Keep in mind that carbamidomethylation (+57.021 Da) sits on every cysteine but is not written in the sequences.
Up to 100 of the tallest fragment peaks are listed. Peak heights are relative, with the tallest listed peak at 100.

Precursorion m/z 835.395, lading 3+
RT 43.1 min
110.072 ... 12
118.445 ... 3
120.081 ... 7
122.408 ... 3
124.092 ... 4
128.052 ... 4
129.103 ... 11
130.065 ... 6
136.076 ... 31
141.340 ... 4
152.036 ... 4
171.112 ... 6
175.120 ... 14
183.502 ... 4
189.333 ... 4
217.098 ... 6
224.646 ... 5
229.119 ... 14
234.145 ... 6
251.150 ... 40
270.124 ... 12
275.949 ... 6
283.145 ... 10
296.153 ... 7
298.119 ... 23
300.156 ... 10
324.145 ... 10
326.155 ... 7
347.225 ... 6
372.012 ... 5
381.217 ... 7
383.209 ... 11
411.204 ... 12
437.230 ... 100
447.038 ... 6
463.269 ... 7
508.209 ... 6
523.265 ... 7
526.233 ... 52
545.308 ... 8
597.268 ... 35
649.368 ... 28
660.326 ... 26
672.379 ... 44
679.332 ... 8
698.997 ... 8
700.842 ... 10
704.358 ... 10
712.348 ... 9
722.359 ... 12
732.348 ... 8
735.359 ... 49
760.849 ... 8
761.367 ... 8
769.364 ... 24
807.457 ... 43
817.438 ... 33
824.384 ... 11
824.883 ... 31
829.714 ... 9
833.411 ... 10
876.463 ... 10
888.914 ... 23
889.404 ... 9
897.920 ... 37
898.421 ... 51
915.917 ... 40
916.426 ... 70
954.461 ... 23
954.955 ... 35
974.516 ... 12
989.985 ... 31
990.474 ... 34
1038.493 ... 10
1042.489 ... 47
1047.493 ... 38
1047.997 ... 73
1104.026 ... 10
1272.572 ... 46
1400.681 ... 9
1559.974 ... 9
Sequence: [Gln->pyro-Glu]-QWIDAIEQHKTESGYGSESSLR [confident, 99%]
Modifications: cyclisation to pyroglutamate on the N-terminus | Formula: C108H162N30O39 | Theoretical neutral mass: 2503.1615 Da | Share of listed intensity explained: 56% | Source protein: Ceramide transfer protein (CERT1, Q9Y5P4) | Taxon: Homo sapiens
Peaks accounted for:
175.120,y(1)
296.153,y(5)(2+)
735.359,y(7)
898.421,y(8)
1042.489,y(10)
1272.572,y(12)
1400.681,y(13)
700.842,y(13)(2+)
769.364,y(14)(2+)
833.411,y(15)(2+)
897.920,y(16)(2+)
954.461,y(17)(2+)
989.985,y(18)(2+)
1047.493,y(19)(2+)
1104.026,y(20)(2+)
298.119,b(2)
411.204,b(3)
526.233,b(4)
597.268,b(5)
660.326,y(6)-H2O
760.849,y(14)-NH3(2+)
824.384,y(15)-H2O(2+)
824.883,y(15)-NH3(2+)
888.914,y(16)-H2O(2+)
889.404,y(16)-NH3(2+)
1038.493,y(19)-H2O(2+)
270.124,a(2)
383.209,a(3)
829.714,p-NH3(3+)
229.119,ID internal
300.156,IDA internal
523.265,EQHK internal
110.072,immonium H
136.076,immonium Y
954.955,y(17)(2+)+i
1047.997,y(19)(2+)+i

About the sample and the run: Sampled organism(s): Homo sapiens. Fragmentation | HCD.